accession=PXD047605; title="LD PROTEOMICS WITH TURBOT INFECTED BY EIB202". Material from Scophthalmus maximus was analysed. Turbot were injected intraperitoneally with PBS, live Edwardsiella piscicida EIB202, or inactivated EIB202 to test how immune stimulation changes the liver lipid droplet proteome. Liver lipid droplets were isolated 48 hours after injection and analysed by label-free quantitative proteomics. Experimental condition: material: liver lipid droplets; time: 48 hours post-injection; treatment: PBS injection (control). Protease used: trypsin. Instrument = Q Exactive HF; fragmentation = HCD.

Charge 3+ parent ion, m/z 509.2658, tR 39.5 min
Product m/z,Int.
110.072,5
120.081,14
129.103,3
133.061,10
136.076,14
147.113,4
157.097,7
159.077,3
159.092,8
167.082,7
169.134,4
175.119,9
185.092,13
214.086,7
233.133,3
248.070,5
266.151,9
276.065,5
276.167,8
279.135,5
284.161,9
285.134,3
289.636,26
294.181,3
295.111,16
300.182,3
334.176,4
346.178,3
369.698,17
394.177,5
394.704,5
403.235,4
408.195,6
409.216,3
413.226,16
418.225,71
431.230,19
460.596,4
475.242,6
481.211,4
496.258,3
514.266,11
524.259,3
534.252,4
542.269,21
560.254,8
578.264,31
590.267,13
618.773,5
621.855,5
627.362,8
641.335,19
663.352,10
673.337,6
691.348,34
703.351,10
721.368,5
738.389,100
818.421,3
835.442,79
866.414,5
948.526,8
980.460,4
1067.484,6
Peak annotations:
| m/z | ion |
|---|---|
| 738.389 | y6 |
| 835.442 | y7 |
| 418.225 | y7++ |
| 691.348 | b6 |
| 578.264 | b5 |
| 542.269 | y4 |
| 431.230 | b4 |
| 641.335 | y5 |
| 369.698 | y6++ |
| 295.111 | internal FM(ox) |
| 413.226 | y3 |
| 120.081 | imm(F) |
| 185.092 | b2 |
| 514.266 | b5-CH4SO |
| 663.352 | a6 |
| 175.119 | y1 |
| 284.161 | b3 |
| 266.151 | b3-H2O |
| 560.254 | b5-H2O |
| 276.167 | y2 |
| 948.526 | y8 |
| 167.082 | b2-H2O |
| 157.097 | a2 |
| 673.337 | b6-H2O |
| 408.195 | internal FM(ox)L |
| 394.177 | internal VFM(ox) |
| 110.072 | imm(H) |
| 721.368 | y6-NH3 |
| 481.211 | internal SVFM(ox) |
| 403.235 | a4 |
| 334.176 | internal SVF |
| 818.421 | y7-NH3 |
| 294.181 | internal PPV |
| 409.216 | y7-H2O++ |
| 524.259 | y4-H2O |
Leading candidate: PSVFM(ox)LPPVEHTR
Certainty: 99%
PTMs: oxidation on M5
Elemental formula: C69H108N18O19S
Theoretical neutral mass: 1524.7759 Da
Mass error: -0.2 ppm
Intensity explained: 76%
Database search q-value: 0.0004
Protein: Ig-like domain-containing protein (A0A8D3AFN8)
Protein positions: 460-472
Taxon: Scophthalmus maximus
Residues the ladder does not order: P1-S2